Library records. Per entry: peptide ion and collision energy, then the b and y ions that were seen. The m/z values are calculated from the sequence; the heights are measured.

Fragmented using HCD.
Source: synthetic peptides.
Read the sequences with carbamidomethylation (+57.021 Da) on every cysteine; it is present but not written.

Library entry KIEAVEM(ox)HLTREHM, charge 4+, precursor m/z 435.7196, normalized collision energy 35
150.058 | 46 = y1 / 242.186 | 10 = b2 / 287.117 | 29 = y2 / 308.489 | 14 = y7+++ / 337.158 | 9 = y5++
357.501 | 7 = y8+++ / 393.700 | 27 = y6++ / 400.515 | 3 = y9+++ / 416.160 | 6 = y3 / 433.538 | 10 = y10+++
442.266 | 60 = b4 / 462.229 | 100 = y7++ / 535.747 | 28 = y8++ / 541.334 | 22 = b5 / 572.261 | 17 = y4
600.268 | 34 = y9++ / 649.803 | 17 = y10++ / 670.377 | 5 = b6 / 673.309 | 61 = y5 / 685.321 | 24 = y11++
749.842 | 14 = y12++ / 786.393 | 63 = y6 / 923.452 | 23 = y7

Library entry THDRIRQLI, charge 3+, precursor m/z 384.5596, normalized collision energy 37
132.102 | 100 = y1 / 239.114 | 53 = b2 / 245.186 | 23 = y2 / 390.217 | 68 = b6++ / 399.769 | 55 = y6++
457.283 | 54 = y7++ / 525.812 | 52 = y8++ / 642.430 | 25 = y5

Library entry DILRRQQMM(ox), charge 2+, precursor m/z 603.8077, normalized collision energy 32
166.053 | 42 = y1 / 229.118 | 27 = b2 / 297.094 | 22 = y2 / 327.706 | 6 = b5++ / 342.202 | 3 = b3
391.735 | 19 = b6++ / 455.764 | 16 = b7++ / 489.752 | 7 = y7++ / 498.303 | 6 = b4 / 521.285 | 60 = b8++
546.294 | 100 = y8++ / 654.405 | 7 = b5 / 709.312 | 9 = y5 / 782.463 | 3 = b6 / 1041.562 | 4 = b8

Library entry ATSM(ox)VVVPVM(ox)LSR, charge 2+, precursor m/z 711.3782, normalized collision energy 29
173.092 | 3 = b2 / 175.119 | 3 = y1 / 260.124 | 3 = b3 / 262.151 | 3 = y2 / 359.699 | 2 = y6++
375.235 | 3 = y3 / 407.159 | 17 = b4 / 409.234 | 1 = y7++ / 506.228 | 22 = b5 / 508.302 | 1 = y9++
522.270 | 2 = y4 / 581.820 | 2 = y10++ / 605.296 | 17 = b6 / 621.339 | 1 = y5 / 625.336 | 1 = y11++
675.860 | 1 = y12++ / 704.365 | 6 = b7 / 718.392 | 100 = y6 / 801.417 | 1 = b8 / 817.460 | 51 = y7
900.486 | 1 = b9 / 916.528 | 52 = y8 / 1015.597 | 18 = y9 / 1047.521 | 1 = b10 / 1162.632 | 2 = y10
1249.664 | 1 = y11

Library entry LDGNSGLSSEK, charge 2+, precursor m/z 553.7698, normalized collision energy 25
147.113 | 14 = y1 / 229.118 | 74 = b2 / 276.155 | 5 = y2 / 286.140 | 12 = b3 / 363.187 | 15 = y3
400.183 | 12 = b4 / 439.714 | 3 = y9++ / 450.219 | 34 = y4 / 487.215 | 7 = b5 / 497.228 | 9 = y10++
563.304 | 10 = y5 / 620.325 | 41 = y6 / 707.357 | 45 = y7 / 744.352 | 5 = b8 / 821.400 | 15 = y8
878.421 | 100 = y9 / 993.448 | 63 = y10

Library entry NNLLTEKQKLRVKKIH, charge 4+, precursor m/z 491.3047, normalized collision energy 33
156.077 | 100 = y1 / 229.093 | 23 = b2 / 269.161 | 7 = y2 / 342.177 | 8 = b3 / 390.764 | 1 = y6++
397.256 | 2 = y3 / 426.622 | 3 = y10+++ / 447.306 | 5 = y7++ / 469.637 | 4 = y11+++ / 503.319 | 45 = y12+++
511.353 | 6 = y8++ / 541.014 | 44 = y13+++ / 575.383 | 9 = y9++ / 578.709 | 17 = y14+++ / 616.723 | 8 = y15+++
639.430 | 9 = y10++ / 703.951 | 8 = y11++ / 754.475 | 18 = y12++ / 811.017 | 3 = y13++

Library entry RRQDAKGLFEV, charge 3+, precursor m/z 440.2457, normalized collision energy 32
118.086 | 77 = y1 / 157.108 | 2 = b2++ / 221.138 | 2 = b3++ / 247.129 | 3 = y2 / 278.651 | 75 = b4++
313.210 | 5 = b2 / 314.170 | 7 = b5++ / 378.217 | 16 = b6++ / 406.728 | 37 = b7++ / 439.735 | 10 = y8++
441.268 | 10 = b3 / 463.270 | 76 = b8++ / 536.804 | 97 = b9++ / 556.295 | 23 = b4 / 601.325 | 100 = b10++
627.332 | 15 = b5 / 812.449 | 3 = b7

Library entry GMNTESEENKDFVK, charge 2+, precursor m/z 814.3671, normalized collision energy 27
147.113 | 52 = y1 / 189.069 | 8 = b2 / 246.181 | 12 = y2 / 303.112 | 25 = b3 / 393.250 | 35 = y3
404.160 | 22 = b4 / 508.277 | 28 = y4 / 533.202 | 7 = b5 / 548.269 | 9 = y9++ / 612.791 | 7 = y10++
618.246 | 7 = b11++ / 636.372 | 7 = y5 / 663.315 | 38 = y11++ / 720.336 | 85 = y12++ / 750.414 | 9 = y6
879.457 | 27 = y7 / 1008.500 | 27 = y8 / 1095.532 | 100 = y9 / 1224.574 | 47 = y10 / 1235.484 | 32 = b11
1325.622 | 24 = y11 / 1382.553 | 8 = b12 / 1481.621 | 23 = b13

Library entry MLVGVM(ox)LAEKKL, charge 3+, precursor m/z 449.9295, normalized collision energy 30
132.102 | 21 = y1 / 245.132 | 59 = b2 / 260.197 | 30 = y2 / 344.200 | 3 = b3 / 351.231 | 2 = y6++
388.292 | 27 = y3 / 401.222 | 3 = b4 / 424.749 | 26 = y7++ / 474.283 | 17 = y8++ / 500.290 | 3 = b5
502.794 | 71 = y9++ / 517.334 | 11 = y4 / 552.328 | 100 = y10++ / 588.372 | 24 = y5 / 608.870 | 23 = y11++
647.326 | 2 = b6 / 701.456 | 22 = y6 / 848.491 | 21 = y7 / 947.559 | 3 = y8 / 1004.581 | 18 = y9

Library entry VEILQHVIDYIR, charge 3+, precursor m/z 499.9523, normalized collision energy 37
175.119 | 36 = y1 / 229.118 | 61 = b2 / 288.203 | 7 = y2 / 342.202 | 4 = b3 / 360.706 | 1 = b6++
451.266 | 85 = y3 / 455.286 | 1 = b4 / 458.256 | 52 = y7++ / 522.285 | 3 = y8++ / 566.293 | 38 = y4
578.827 | 8 = y9++ / 635.369 | 5 = y10++ / 679.377 | 100 = y5 / 699.891 | 3 = y11++ / 720.404 | 3 = b6
778.446 | 86 = y6 / 819.472 | 2 = b7 / 915.505 | 72 = y7 / 1043.563 | 20 = y8 / 1156.647 | 8 = y9

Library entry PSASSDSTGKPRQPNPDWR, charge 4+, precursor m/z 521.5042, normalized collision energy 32
175.119 | 6 = y1 / 185.092 | 12 = b2 / 256.129 | 3 = b3 / 287.143 | 6 = y4++ / 343.161 | 2 = b4
361.198 | 100 = y2 / 433.881 | 4 = b13+++ / 484.588 | 3 = y12+++ / 504.246 | 5 = b15+++ / 513.599 | 13 = y13+++
534.770 | 3 = y8++ / 545.220 | 10 = b6 / 551.941 | 4 = y14+++ / 573.278 | 13 = y4 / 574.940 | 14 = b17+++
580.952 | 6 = y15+++ / 583.297 | 74 = y9++ / 609.963 | 22 = y16+++ / 633.642 | 29 = y17+++ / 662.652 | 52 = y18+++
675.855 | 24 = y11++ / 726.379 | 15 = y12++ / 755.866 | 3 = b15++ / 769.895 | 21 = y13++ / 804.392 | 4 = b16++
827.408 | 14 = y14++ / 870.924 | 20 = y15++ / 912.432 | 2 = y7 / 914.440 | 24 = y16++